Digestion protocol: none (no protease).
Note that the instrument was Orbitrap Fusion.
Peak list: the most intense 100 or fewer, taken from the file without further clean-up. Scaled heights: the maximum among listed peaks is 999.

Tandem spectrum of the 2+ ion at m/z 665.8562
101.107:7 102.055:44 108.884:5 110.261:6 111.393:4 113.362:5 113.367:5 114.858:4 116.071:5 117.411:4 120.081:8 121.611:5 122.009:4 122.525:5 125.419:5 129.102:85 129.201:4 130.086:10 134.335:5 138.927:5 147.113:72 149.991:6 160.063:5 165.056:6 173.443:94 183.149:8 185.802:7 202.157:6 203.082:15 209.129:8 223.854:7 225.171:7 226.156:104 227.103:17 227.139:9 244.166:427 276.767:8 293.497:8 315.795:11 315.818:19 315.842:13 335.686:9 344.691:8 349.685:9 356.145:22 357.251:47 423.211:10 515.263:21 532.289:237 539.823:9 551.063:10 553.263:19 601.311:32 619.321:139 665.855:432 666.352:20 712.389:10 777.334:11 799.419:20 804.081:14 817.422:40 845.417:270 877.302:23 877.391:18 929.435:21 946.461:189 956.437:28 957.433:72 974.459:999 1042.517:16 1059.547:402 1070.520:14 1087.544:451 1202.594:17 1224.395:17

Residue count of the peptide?
11 residues.

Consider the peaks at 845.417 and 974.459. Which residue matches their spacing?
A gap of 129.042 fits glutamate (E), residue mass 129.043.

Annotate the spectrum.
y1 +K 147.113
y2 +P 244.166
y3 +L 357.251
y6 +PEE 712.389
y7 +S 799.419
b4 532.289
b5 +S 619.321
b7 +PE 845.417
b7^2+ 423.211
b8 +E 974.459
b9 +L 1087.544
y1-18 129.102
y1-17 130.086
y2-18 226.156
y2-17 227.139
b4-17 515.263
b5-18 601.311
b6-18^2+ 349.685
b8-17 957.433
b9-17 1070.520
a7 817.422
a8 946.461
a9 1059.547
p^2+ 665.855
internal-PE 227.103
internal-PEE 356.145
K immonium 101.107
E immonium 102.055
F immonium 120.081
p^2+ 13C 666.352

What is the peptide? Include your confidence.
  RIFDSPEELPK (confident, 99%)

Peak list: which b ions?
b4, b5, b7, b8 and b9.

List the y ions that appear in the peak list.
y1, y2, y3, y6 and y7.